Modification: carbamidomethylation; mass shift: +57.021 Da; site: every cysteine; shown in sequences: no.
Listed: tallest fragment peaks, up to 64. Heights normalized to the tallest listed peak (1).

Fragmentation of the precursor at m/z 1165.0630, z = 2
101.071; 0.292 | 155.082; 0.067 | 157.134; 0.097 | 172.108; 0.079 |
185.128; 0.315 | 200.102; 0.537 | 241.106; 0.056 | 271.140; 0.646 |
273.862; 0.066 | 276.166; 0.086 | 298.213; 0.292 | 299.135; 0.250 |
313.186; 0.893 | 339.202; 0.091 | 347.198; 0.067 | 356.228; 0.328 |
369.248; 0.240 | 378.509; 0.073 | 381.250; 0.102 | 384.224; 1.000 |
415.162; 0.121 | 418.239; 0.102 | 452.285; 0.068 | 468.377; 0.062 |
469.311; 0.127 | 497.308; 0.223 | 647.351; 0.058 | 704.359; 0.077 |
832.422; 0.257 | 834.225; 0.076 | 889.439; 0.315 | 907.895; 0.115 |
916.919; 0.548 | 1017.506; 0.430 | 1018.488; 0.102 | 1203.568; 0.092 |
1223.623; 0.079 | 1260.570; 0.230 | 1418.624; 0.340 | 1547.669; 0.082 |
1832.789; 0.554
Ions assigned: 101.071 imm. Q | 155.082 internal PG | 157.134 a(2) | 172.108 internal AQ-CO | 185.128 b(2) | 200.102 internal AQ | 271.140 internal AQA | 276.166 y(2) | 313.186 b(3) | 339.202 internal ALPG | 347.198 y(3) | 356.228 a(4) | 384.224 b(4) | 415.162 internal PGME | 418.239 y(4) | 469.311 a(5) | 497.308 b(5) | 647.351 y(7) | 704.359 y(8) | 832.422 y(10) | 889.439 y(11) | 907.895 y(22)-H2O++ | 916.919 y(22)++ | 1017.506 y(13) | 1203.568 y(15) | 1260.570 y(16) | 1832.789 y(22)
First choice: IAQALPGMEGTGGEGAGGAGTGAAATR - confident
Modifications: none | Elemental formula: C94H157N31O36S | Calculated mass: 2328.1128 Da | Explained intensity: 80% | Backbone bonds with an ion: 14 of 26 | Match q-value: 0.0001 | Protein's organism: Neurospora crassa | Measured neutral mass: 2328.111 Da | Residues whose order the peaks leave open: I1-A2, P6-T11, G13-E14, G15-A16, G18-A19, T21-A23, T26-R27

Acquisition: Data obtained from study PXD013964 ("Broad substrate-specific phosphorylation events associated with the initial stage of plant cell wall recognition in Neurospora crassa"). The sample derives from Neurospora crassa. Sample conditions: strain: FGSC 2489; genotype: wild type; medium: Vogel's salts, pre-grown on 2% sucrose; treatment: glucomannodextrins; dose: 2 mM; time: 2 minute. The sample was digested using trypsin. Data acquired on Q Exactive.